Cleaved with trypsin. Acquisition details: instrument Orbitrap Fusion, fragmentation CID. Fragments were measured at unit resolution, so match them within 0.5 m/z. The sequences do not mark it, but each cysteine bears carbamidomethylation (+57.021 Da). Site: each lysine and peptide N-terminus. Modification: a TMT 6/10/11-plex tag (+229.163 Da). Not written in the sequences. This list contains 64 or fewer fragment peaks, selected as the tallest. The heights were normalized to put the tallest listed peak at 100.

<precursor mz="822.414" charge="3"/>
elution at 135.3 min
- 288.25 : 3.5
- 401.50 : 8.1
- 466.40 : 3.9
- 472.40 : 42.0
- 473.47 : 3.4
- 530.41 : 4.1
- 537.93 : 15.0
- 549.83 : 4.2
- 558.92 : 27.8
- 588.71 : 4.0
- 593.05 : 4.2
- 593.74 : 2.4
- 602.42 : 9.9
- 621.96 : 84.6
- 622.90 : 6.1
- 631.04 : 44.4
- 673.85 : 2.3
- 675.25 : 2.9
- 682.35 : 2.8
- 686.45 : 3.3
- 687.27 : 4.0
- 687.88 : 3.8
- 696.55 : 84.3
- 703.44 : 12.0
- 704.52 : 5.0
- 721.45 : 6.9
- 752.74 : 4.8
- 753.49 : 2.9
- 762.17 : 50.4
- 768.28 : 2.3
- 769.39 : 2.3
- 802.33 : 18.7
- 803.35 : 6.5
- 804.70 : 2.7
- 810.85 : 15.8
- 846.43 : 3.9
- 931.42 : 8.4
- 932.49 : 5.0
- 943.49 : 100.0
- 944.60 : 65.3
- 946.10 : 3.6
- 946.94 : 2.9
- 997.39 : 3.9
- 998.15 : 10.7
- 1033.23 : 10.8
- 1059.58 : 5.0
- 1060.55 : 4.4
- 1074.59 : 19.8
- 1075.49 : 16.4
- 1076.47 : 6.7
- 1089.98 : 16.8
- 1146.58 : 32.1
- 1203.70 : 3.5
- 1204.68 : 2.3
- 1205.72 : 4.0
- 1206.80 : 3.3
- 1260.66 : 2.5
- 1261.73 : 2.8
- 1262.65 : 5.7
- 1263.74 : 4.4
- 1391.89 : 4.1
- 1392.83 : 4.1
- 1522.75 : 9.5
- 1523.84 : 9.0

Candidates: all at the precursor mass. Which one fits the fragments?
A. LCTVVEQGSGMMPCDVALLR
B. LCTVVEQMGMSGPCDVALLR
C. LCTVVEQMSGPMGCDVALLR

LCTVVEQGSGMMPCDVALLR, option A.

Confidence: near certain, 99%
Marked peaks: 288.25: y(2) +LR, 401.50: y(3) +L, 472.40: y(4) +A, 686.45: y(6) +DV, 846.43: y(7) +C, 943.49: y(8) +P, 1074.59: y(9) +M, 537.93: y(9)++, 1205.72: y(10) +M, 1262.65: y(11) +G, 703.44: b(4), 1059.58: b(7) +VEQ, 558.92: b(8)++ +G, 1203.70: b(9) +S, 602.42: b(9)++, 1260.66: b(10) +G, 631.04: b(10)++, 696.55: b(11)++ +M, 1522.75: b(12) +M, 762.17: b(12)++, 810.85: b(13)++ +P, 1033.23: b(17)++, 1089.98: b(18)++ +L, 621.96: b(10)-H2O++, 931.42: y(17)++ or b(6), 473.47: y(4) isotope, 704.52: b(4) isotope, 944.60: y(8) isotope, 1075.49: y(9) isotope, 1204.68: b(9) isotope, 1206.80: y(10) isotope, 1263.74: y(11) isotope, 1523.84: b(12) isotope